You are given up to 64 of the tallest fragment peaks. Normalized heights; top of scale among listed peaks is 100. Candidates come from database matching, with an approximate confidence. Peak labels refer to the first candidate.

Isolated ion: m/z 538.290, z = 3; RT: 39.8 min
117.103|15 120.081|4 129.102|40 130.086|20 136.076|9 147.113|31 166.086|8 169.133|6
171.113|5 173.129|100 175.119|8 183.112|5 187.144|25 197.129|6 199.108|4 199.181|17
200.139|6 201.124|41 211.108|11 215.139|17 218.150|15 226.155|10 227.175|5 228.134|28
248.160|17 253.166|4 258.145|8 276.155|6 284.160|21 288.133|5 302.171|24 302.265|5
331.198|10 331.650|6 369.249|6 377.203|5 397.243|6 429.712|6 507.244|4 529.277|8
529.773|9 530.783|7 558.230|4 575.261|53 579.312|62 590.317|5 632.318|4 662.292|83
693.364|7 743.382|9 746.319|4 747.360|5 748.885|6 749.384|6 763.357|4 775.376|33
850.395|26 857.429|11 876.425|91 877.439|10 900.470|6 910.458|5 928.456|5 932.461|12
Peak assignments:
147.113  y1 +K
248.160  y2 +T
377.203  y3 +E
590.317  y5 +NV
932.461  y8 +DQV
530.783  y9^2 +K
579.312  y10^2 +P
693.364  y12^2 +LD
228.134  b2 +VQ
129.102  y1-18
130.086  y1-17
748.885  y13-17^2
211.108  b2-17
200.139  a2
749.384  y13-17^2+i
Sequence: VQLDPKDQVNVETK
Assignment confidence: 0.99
Modified residues: none
Theoretical neutral mass: 1611.8468 Da
From protein: 40S ribosomal protein S7 (Esi_0055_0017, D7G463)
Residues: 674-687
Residues whose order the peaks leave open: V1-Q2, L3-D4, D7-V9, N10-V11

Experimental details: The sample comes from Ectocarpus siliculosus. The sample: strain: Ec32; material: histones from isolated nuclei; extract: acid-extracted histones, SDS-PAGE gel band, protease digest. The proteins underwent trypsin digestion. Which instrument and fragmentation? Q Exactive HF-X and HCD.